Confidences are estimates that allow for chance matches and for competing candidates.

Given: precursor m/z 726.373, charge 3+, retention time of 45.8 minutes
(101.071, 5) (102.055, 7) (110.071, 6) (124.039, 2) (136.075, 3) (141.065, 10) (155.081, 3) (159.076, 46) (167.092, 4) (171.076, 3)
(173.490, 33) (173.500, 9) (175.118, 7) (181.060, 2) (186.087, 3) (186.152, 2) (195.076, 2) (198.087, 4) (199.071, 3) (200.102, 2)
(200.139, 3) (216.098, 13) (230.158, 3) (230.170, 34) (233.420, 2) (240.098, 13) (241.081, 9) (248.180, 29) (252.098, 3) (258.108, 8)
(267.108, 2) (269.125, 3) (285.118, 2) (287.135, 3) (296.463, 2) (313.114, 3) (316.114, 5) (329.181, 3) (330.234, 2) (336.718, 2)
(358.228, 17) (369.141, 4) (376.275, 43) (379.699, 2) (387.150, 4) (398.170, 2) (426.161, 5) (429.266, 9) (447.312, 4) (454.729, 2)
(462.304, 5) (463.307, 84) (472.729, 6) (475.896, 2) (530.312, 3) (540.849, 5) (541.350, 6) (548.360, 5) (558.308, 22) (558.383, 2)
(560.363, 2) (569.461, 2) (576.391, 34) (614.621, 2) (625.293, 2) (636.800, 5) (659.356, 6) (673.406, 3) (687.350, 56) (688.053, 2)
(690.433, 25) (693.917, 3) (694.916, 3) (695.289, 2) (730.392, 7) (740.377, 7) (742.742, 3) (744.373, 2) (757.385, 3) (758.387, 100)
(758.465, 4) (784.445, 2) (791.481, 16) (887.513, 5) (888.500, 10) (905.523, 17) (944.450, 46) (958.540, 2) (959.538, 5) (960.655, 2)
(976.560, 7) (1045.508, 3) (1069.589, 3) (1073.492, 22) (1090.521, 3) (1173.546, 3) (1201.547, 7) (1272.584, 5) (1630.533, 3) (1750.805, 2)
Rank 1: (tmt)-QAEEAE(cam)EQANTNLSK(tmt) - 90%
Formula: C84[13C]8H151N23[15N]2O35
Monoisotopic mass: 2176.1014 Da
Share of listed intensity explained: 69%
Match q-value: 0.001
Neutral mass: 2176.097 Da
Residues the ladder does not order: none
Fragment ions: y1 +K(tmt) at 376.28; y2 +S at 463.31; y3 +L at 576.39; y4 +N at 690.43; y5 +T at 791.48; y6 +N at 905.52; y7 +A at 976.56; b1 +(tmt)-Q at 358.23; b2 +A at 429.27; b3 +E at 558.31; b4 +E at 687.35; b5 +A at 758.39; b6 +E(cam) at 944.45; b7 +E at 1073.49; b8 +Q at 1201.55; b9 +A at 1272.58; y3-H2O at 558.38; y4-NH3 at 673.41; y4-H2O^2 at 336.72; y6-H2O at 887.51; y6-NH3 at 888.50; y7-NH3 at 959.54; b5-H2O at 740.38; a1 at 330.23; a3 at 530.31; a4 at 659.36; a5 at 730.39; internal-AN at 186.09; internal-NT-H2O at 198.09; internal-QA at 200.10; internal-NT at 216.10; internal-AE(cam)-H2O at 240.10; internal-AE(cam) at 258.11; internal-ANT-H2O at 269.13; internal-ANT at 287.14; internal-E(cam)E at 316.11; internal-TNL at 329.18; internal-EAE(cam)-H2O at 369.14; internal-EAE(cam) at 387.15; immonium Q at 101.07; immonium E at 102.06; cleaved tag at 230.17

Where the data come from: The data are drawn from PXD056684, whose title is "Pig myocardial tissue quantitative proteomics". The sample was taken from Sus scrofa domesticus. Recorded for this sample: strain: Large White; material: myocardial tissue. Cleaved with trypsin. Measured on Orbitrap Fusion (HCD).